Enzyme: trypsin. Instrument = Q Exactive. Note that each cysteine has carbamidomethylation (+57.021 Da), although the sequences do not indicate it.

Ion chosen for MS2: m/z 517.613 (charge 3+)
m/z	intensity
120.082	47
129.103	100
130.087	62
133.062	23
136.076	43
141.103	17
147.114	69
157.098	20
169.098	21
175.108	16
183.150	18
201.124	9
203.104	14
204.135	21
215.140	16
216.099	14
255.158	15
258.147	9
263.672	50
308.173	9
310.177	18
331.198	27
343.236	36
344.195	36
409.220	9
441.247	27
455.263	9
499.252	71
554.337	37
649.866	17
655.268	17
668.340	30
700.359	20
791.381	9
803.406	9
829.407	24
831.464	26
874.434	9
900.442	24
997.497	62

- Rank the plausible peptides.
  KSQPIPAENNEPVK
Reliability: 99%

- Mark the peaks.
  y1-H2O at 129.103, y1-NH3 at 130.087, internal PA-CO at 141.103, y1 at 147.114, internal PA at 169.098, internal SQ at 216.099, y3 at 343.236, b3 at 344.195, b4 at 441.247, y9 2+ at 499.252, b5 at 554.337, internal PAENNE at 655.268, y12 2+ at 668.340, y6 at 700.359, y7 at 829.407, y8 at 900.442, y9 at 997.497

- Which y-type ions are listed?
  y1, y3, y6, y7, y8, y9 and y12.

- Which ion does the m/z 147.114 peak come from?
  The peak at m/z 147.114 belongs to y1, i.e. the last residue (K), charge 1+.